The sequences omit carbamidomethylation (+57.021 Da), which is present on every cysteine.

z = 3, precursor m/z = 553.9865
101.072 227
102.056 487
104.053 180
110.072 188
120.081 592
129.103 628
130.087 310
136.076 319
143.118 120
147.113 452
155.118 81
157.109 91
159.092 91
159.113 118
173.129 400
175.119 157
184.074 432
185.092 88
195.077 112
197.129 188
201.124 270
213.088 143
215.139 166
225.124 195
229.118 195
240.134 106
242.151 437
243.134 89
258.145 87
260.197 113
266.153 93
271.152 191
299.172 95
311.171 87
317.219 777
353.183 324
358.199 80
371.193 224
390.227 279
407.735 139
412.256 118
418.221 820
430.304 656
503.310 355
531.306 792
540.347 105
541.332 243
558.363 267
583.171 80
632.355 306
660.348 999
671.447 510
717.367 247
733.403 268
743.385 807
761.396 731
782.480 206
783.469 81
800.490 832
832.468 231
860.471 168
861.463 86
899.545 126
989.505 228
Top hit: RNFLETVELQIGLK (prob. 99%)
Modifications: none; Formula: C75H126N20O22; Calculated monoisotopic mass: 1658.9356 Da; Precursor mass error: +1.3 ppm; Backbone bonds with an ion: 12 of 13; From protein: Large ribosomal subunit protein uL1 (crp-74, Q7RZS0); Position in protein: 26-39; Organism: Neurospora crassa; Neutral mass: 1658.938 Da
Fragment matches:
- 660.348: b5
- 800.490: y7
- 418.221: b3
- 743.385: b6-H2O
- 531.306: b4
- 317.219: y3
- 761.396: b6
- 430.304: y4
- 129.103: y1-H2O
- 120.081: imm. F
- 671.447: y6
- 102.056: imm. E
- 147.113: y1
- 242.151: internal LQ
- 173.129: internal TV-CO
- 503.310: a4
- 353.183: internal ELQ-H2O
- 130.087: y1-NH3
- 632.355: a5
- 390.227: a3
- 201.124: internal TV
- 733.403: a6
- 558.363: y5
- 541.332: y5-NH3
- 832.468: a7
- 989.505: b8
- 101.072: imm. Q
- 371.193: internal ELQ
- 782.480: y7-H2O
- 225.124: internal LE-H2O
- 229.118: internal VE
- 271.152: b2
- 860.471: b7
- 215.139: internal LE-CO
- 412.256: internal LQIG
- 159.113: y3++
- 260.197: y2
- 299.172: internal QIG
- 266.153: b4++
- 243.134: internal LE
- 783.469: y7-NH3

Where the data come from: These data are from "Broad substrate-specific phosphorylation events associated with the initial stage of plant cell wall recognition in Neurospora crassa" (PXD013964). Sample species: Neurospora crassa. Sample conditions: strain: FGSC 2489; genotype: wild type; medium: Vogel's salts, pre-grown on 2% sucrose; treatment: D-xylose; dose: 2 mM; time: 2 minute. Cleavage enzyme: trypsin. Instrument | Q Exactive.